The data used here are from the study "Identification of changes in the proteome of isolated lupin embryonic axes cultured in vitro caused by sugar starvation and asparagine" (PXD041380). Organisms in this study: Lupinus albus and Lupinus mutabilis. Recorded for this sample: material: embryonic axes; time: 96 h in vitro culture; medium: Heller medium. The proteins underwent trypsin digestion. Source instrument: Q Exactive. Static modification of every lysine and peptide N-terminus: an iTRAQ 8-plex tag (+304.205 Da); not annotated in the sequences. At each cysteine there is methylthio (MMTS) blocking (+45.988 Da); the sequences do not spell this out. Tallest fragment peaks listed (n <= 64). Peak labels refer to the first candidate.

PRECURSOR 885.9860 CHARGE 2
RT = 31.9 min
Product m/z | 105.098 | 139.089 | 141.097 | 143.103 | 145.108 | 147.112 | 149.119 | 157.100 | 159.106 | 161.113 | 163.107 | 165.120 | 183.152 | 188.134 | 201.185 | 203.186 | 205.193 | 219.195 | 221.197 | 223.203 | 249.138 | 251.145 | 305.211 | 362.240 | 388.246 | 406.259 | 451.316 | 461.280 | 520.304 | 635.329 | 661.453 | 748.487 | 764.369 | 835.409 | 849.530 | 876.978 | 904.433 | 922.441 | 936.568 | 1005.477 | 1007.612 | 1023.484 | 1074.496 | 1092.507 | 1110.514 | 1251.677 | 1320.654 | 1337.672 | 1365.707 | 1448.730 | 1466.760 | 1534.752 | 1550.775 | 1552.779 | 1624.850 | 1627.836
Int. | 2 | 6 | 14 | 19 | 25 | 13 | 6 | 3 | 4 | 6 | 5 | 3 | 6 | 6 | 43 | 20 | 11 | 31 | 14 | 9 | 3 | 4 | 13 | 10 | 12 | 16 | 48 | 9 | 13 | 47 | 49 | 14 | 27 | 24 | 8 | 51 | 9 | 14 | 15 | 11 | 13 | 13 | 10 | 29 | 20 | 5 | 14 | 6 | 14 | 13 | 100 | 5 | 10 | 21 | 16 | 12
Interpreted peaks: y1 +K at 451.316, y4 +TPV at 748.487, y6 +TS at 936.568, y7 +A at 1007.612, y9 +DQ[+0.9840] at 1251.677, y10 +N at 1365.707, b1 +T at 406.259, b2 +N at 520.304, b3 +D at 635.329, b4 +Q[+0.9840] at 764.369, b5 +A at 835.409, b7 +TS at 1023.484, b10 +TPV at 1320.654, b7-18 at 1005.477, p-18^2+ at 876.978, cleaved tag at 305.211
Peptide call: TNDQ[+0.9840]ATSTPVK
Conf.: 50%
Close rivals: TNDQ[+0.9840]ATTSPVK (prob. 25%); something else (prob. 25%)
These differ by one swap of neighbours.